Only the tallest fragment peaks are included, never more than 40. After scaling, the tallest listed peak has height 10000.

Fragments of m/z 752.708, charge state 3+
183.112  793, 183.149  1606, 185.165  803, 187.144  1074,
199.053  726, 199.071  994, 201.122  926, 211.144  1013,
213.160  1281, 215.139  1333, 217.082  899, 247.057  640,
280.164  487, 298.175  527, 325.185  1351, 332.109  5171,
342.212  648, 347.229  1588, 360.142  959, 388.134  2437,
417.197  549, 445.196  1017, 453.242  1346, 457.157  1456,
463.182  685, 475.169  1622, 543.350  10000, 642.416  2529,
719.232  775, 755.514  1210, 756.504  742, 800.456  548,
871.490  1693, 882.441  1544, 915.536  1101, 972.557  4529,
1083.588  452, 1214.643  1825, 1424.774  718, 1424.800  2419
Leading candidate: C[Pyro-carbamidomethyl]MISEDIPLNQGC[Carbamidomethyl]LVPVTVK
Conf.: 70%
Precursor neutral mass: 2255.102 Da
Matched peaks:
183.112  793 [int. IS-H2O], 183.149  1606 [int. IP-CO], 185.165  803 [int. LV-CO], 187.144  1074 [?],
199.053  726 [?], 199.071  994 [int. SE-H2O], 201.122  926 [int. IS], 211.144  1013 [int. IP],
213.160  1281 [int. LV], 215.139  1333 [y4-NH3^2], 217.082  899 [int. SE], 247.057  640 [a2],
280.164  487 [int. PVT-H2O], 298.175  527 [int. PVT], 325.185  1351 [int. PLN], 332.109  5171 [int. SED],
342.212  648 [?], 347.229  1588 [y3], 360.142  959 [a3], 388.134  2437 [b3],
417.197  549 [?], 445.196  1017 [int. ISED], 453.242  1346 [?], 457.157  1456 [b4-H2O],
463.182  685 [?], 475.169  1622 [b4], 543.350  10000 [y5], 642.416  2529 [y6],
719.232  775 [b6], 755.514  1210 [y7], 756.504  742 [?], 800.456  548 [?],
871.490  1693 [?], 882.441  1544 [?], 915.536  1101 [y8], 972.557  4529 [y9],
1083.588  452 [y10-NH3], 1214.643  1825 [y11], 1424.774  718 [?], 1424.800  2419 [y13]

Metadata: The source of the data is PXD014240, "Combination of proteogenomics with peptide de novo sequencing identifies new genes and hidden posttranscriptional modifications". Material from Sordaria macrospora was analysed. Conditions of this sample: strain: R19027 (wild type); genotype: wild type; genome: PRJNA391581; material: mycelium; time: 7 days; medium: BMM liquid medium; method: trypsin digestion, pH 8. The proteins were cleaved with trypsin.